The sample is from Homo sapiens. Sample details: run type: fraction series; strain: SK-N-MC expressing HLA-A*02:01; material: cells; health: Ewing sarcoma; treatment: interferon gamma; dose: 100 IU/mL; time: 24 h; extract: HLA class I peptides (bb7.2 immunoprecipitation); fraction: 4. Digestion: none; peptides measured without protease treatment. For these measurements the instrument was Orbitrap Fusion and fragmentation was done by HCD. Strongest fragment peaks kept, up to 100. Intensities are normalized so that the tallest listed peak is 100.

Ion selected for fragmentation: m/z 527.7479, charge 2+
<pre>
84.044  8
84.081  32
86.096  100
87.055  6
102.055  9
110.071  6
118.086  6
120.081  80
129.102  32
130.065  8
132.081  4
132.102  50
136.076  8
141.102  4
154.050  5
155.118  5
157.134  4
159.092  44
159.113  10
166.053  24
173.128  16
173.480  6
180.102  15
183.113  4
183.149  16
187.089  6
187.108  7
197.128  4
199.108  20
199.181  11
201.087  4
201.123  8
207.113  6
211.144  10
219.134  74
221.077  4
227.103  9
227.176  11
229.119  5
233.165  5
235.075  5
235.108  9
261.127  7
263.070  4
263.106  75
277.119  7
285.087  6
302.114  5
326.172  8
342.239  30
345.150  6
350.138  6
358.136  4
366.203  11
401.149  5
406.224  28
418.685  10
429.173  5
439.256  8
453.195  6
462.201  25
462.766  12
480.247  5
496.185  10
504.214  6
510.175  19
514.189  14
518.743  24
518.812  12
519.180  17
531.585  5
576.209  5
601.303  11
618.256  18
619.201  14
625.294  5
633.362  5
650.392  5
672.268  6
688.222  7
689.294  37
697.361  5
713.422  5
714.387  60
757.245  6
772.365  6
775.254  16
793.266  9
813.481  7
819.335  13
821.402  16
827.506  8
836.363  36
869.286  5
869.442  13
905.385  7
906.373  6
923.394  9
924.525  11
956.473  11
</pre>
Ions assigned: 132.102 y1, 219.134 y2, 366.203 y3, 261.127 b2, 504.214 b4, 618.256 b5, 689.294 b6, 836.363 b7, 923.394 b8, 201.123 y2-18, 197.128 b2-64, 625.294 b6-64, 672.268 b6-17, 772.365 b7-64, 819.335 b7-17, 905.385 b8-18, 906.373 b8-17, 518.743 prec-18(2+), 358.136 int(DQN), 429.173 int(DQNA), 84.044 Q-17 immonium, 86.096 L/I immonium, 87.055 N immonium, 120.081 F immonium
Ranking:
1. LM(ox)DQNAFSL (99%)
Precursor error: +1.1 ppm | Bond coverage: 6 of 8 | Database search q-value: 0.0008 | Protein's organism: Homo sapiens | Order taken from the database: L1-M2, D3-Q4
Probable second peptide in the scan: KM(ox)PEVIPIL/2 at m/z 528.31, with 342.239 y3, 601.303 b5, 714.387 b6, 924.525 b8